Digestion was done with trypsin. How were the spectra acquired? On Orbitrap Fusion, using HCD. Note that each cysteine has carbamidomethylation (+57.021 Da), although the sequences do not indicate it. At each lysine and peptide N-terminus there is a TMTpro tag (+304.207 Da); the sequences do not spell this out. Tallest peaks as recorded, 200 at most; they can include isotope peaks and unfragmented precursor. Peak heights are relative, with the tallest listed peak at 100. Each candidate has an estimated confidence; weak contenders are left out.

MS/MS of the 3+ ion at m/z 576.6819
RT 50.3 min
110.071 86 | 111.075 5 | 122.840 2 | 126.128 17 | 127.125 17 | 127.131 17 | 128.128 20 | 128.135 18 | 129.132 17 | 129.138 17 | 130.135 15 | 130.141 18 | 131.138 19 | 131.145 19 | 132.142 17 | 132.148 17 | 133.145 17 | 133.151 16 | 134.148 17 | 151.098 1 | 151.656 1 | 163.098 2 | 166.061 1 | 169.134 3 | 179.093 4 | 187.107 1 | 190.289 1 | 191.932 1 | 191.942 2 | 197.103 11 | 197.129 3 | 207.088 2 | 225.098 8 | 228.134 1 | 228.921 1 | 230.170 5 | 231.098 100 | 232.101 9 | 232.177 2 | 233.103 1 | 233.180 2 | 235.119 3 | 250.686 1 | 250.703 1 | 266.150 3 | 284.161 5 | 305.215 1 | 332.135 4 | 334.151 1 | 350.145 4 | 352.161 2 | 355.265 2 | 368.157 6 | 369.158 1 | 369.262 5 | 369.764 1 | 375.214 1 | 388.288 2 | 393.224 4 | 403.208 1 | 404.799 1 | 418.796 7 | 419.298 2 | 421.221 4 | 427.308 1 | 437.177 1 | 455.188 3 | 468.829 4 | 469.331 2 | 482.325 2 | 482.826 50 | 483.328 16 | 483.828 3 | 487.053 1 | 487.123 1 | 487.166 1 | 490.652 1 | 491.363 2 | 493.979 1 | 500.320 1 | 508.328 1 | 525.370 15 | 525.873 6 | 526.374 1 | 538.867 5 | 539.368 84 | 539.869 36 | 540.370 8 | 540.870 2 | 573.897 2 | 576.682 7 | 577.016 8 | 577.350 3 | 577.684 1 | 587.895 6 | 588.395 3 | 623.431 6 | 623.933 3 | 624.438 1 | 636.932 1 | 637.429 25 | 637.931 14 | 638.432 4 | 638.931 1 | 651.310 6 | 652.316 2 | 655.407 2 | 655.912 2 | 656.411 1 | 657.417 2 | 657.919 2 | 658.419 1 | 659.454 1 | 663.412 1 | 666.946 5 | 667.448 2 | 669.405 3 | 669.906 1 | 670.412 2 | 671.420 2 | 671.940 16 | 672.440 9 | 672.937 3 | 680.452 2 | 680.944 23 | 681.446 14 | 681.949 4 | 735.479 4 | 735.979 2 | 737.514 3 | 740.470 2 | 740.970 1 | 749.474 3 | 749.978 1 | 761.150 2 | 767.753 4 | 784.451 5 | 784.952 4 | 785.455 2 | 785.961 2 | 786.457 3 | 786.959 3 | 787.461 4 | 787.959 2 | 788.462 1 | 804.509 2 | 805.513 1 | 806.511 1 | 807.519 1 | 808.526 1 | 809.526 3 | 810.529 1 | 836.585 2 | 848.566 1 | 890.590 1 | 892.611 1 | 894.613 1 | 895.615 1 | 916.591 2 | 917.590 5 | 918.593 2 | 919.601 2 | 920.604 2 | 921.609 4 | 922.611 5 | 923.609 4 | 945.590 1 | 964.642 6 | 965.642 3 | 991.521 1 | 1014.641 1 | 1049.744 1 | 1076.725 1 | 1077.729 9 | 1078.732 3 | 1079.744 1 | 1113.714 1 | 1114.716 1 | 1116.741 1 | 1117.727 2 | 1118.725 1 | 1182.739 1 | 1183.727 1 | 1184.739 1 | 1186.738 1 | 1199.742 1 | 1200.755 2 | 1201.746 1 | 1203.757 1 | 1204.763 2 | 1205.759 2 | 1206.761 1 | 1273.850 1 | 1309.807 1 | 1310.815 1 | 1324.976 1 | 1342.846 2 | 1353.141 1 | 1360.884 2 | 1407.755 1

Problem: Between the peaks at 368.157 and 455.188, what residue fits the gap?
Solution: The two peaks differ by 87.031; this matches serine (S), residue mass 87.032.

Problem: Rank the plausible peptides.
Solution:
1) KVQIPVSHPD 99%

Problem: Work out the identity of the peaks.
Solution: immonium H 110.071, immonium H M+1 111.075, tag reporter 126.128, tag reporter 127.125, tag reporter 127.131, tag reporter 128.128, tag reporter 128.135, tag reporter 129.132, tag reporter 129.138, tag reporter 130.135, tag reporter 130.141, tag reporter 131.138, tag reporter 131.145, tag reporter 132.142, tag reporter 132.148, tag reporter 133.145, tag reporter 133.151, tag reporter 134.148, int PV-28 169.134, int VS 187.107, int SH-28 197.103, int PV 197.129, int SH-18 207.088, int SH 225.098, int VQ 228.134, y2 231.098, y2 M+1 232.101, y2 M+2 233.103, int HP 235.119, int PVS-18 266.150, int PVS 284.161, intact tag 305.215, y3-18 350.145, y3 368.157, y3 M+1 369.158, b1^2 369.262, b1^2 M+1 369.764, b2^2 418.796, b2^2 M+1 419.298, int PVSH 421.221, y4-18 437.177, y4 455.188, b3^2 482.826, b3^2 M+1 483.328, b3^2 M+2 483.828, b4^2 539.368, b4^2 M+1 539.869, b4^2 M+2 540.370, b4^2 M+3 540.870, precursor^3 576.682, precursor^3 M+1 577.016, precursor^3 M+2 577.350, precursor^3 M+3 577.684, b5^2 587.895, b5^2 M+1 588.395, b6^2 637.429, b6^2 M+1 637.931, b6^2 M+2 638.432, b6^2 M+3 638.931, y6 651.310, y6 M+1 652.316, b7-18^2 671.940, b7-18^2 M+1 672.440, b7-18^2 M+2 672.937, b7^2 680.944, b7^2 M+1 681.446, b7^2 M+2 681.949, b1 737.514, b8-18^2 740.470, b8-18^2 M+1 740.970, b8^2 749.474, b8^2 M+1 749.978, b2 836.585, b3 964.642, b3 M+1 965.642, y9 991.521, b4 1077.729, b4 M+1 1078.732, b4 M+2 1079.744, b6 1273.850, b7 1360.884

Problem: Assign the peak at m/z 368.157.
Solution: m/z 368.157 = y3; the last 3 residues (HPD), charge 1+.

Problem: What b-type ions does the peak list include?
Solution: b1, b2, b3, b4, b5, b6, b7 and b8.